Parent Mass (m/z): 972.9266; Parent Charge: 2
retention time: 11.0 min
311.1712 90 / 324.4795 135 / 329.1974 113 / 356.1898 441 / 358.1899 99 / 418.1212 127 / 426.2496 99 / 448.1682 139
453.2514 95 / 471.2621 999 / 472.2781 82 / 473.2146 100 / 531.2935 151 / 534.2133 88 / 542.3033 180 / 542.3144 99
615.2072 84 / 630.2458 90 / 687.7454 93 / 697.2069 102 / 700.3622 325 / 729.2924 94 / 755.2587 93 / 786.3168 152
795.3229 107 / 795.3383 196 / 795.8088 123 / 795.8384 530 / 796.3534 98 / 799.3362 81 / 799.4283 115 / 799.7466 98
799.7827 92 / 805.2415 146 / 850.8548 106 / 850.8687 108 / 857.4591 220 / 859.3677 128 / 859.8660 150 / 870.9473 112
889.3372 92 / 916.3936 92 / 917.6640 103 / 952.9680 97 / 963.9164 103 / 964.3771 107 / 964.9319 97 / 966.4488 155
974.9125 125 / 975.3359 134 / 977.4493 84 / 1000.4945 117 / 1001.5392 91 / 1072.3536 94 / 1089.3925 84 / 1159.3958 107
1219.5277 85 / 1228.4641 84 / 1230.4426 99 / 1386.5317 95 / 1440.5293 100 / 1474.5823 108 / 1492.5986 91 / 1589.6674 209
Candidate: LNQPDC[Carbamidomethyl]GC[Carbamidomethyl]GSGVSAAPAQR
Probability correct: 99%
Mods: carbamidomethylation on C6 and carbamidomethylation on C8; Calculated mass: 1943.8578 Da; Mass error: -9.8 ppm; Matched intensity: 45%; Bond coverage: 10 of 18; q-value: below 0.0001; Precursor neutral mass: 1943.839 Da; Order not shown by the fragments: D5-C8, G9-S10, S13-A14, P16-R19
Ion assignments:
471.26 → y(4)+
542.30 → y(5)+
700.36 → y(7)+
799.43 → y(8)+
1000.49 → y(11)+
1492.60 → y(15)+
1589.67 → y(16)+
795.34 → y(16)++
859.37 → y(17)++
916.39 → y(18)++
356.19 → b(3)+
453.25 → b(4)+
1089.39 → b(10)+
1474.58 → b(15)+
786.32 → y(16)-H2O++
850.85 → y(17)-NH3++
1072.35 → b(10)-NH3+
1228.46 → b(12)-NH3+
1386.53 → b(14)-NH3+
963.92 → parent-H2O++
311.17 → internal AAPA
859.87 → y(17)++ isotope

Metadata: Conditions of this sample: organism: Macaca fascicularis; material: sperm. Proteins were cut into peptides with trypsin. The instrument used was timsTOF Pro.